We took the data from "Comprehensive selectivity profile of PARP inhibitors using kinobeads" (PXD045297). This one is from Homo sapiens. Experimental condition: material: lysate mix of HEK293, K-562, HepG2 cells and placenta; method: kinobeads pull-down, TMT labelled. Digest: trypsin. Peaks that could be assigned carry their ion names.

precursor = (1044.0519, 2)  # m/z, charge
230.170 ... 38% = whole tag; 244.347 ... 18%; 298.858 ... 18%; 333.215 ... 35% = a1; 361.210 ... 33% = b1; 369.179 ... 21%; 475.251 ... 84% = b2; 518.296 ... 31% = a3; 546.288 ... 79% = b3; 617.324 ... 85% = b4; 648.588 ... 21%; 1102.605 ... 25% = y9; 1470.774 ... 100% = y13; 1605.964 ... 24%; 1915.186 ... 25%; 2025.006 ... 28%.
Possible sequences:
#1 [TMT6plex]-MNAAPGVDLTQLLNNMR (prob. 90%)
Modifications: a TMT 6/10/11-plex tag on the N-terminus
Calculated mass: 2086.0866 Da
Cleavages seen: 5 of 16
Species: Homo sapiens
Observed mass: 2086.089 Da
Cleavage: one end was not made by the enzyme
Residues whose order the peaks leave open: P5-D8, L9-R17